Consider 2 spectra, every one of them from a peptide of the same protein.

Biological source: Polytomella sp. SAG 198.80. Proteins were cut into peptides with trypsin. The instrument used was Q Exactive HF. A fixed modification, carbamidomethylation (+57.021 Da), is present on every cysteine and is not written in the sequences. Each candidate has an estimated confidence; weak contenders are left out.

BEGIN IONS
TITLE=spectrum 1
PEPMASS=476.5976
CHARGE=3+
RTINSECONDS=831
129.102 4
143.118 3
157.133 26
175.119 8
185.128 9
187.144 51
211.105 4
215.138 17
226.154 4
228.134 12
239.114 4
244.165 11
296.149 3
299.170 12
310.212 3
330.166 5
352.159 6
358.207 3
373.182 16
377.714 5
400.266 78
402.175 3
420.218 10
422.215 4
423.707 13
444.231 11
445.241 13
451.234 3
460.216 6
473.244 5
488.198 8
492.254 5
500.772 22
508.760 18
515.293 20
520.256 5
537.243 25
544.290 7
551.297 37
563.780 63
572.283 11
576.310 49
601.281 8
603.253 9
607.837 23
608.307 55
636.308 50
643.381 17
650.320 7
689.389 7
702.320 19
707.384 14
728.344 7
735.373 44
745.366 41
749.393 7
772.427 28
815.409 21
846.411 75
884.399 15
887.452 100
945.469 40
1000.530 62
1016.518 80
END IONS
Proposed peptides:
- AIVQAVTHYSNPK (90%)
Assigned peaks:
ion	m/z
y1-18	129.10
a2	157.13
b2	185.13
y2-18	226.15
y2	244.17
VQA internal	299.17
y3	358.21
y6^2	373.18
THY internal	402.18
y7^2	423.71
y4	445.24
y8^2	473.24
y9^2	508.76
y10-18^2	563.78
y5	608.31
y6-17	728.34
y6	745.37
y7	846.41
y8	945.47
y9	1016.52
Likely also present: GQVHDVVLVGGSTR (3+, m/z 475.26): y1 175.12, y4 420.22, b4 422.22, b5 537.24, y6 576.31, b6 636.31, y7 689.39, b7 735.37

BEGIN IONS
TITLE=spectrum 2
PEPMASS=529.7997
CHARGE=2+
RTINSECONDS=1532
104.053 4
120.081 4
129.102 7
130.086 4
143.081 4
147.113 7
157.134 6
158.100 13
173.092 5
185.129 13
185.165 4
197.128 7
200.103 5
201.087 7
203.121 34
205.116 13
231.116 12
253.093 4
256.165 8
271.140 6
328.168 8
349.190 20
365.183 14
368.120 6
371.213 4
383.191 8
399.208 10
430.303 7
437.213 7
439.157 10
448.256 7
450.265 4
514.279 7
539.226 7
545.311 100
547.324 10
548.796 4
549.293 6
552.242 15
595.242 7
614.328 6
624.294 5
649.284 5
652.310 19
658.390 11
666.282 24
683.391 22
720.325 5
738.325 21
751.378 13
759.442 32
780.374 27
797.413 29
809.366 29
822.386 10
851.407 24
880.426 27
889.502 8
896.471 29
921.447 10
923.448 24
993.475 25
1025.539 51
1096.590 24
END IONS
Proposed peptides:
- EAVTIPVMAK (99%)
Assigned peaks:
ion	m/z
immonium M	104.05
y1-18	129.10
y1-17	130.09
y1	147.11
a2	173.09
b2	201.09
PVM internal	328.17
y3	349.19
y7-18^2	371.21
b4-18	383.19
PVMA internal	399.21
y4	448.26
b5	514.28
y5	545.31
y6	658.39
y7	759.44

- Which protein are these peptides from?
  pyridoxal 5'-phosphate synthase (glutamine hydrolyzing) (PPAR00522_LOCUS1067, A0A7S0UN04, Polytomella parva).

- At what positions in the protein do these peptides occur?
  EAVTIPVMAK (75-84), AIVQAVTHYSNPK (253-265).

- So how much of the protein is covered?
  They cover 23 of 296 residues (8%).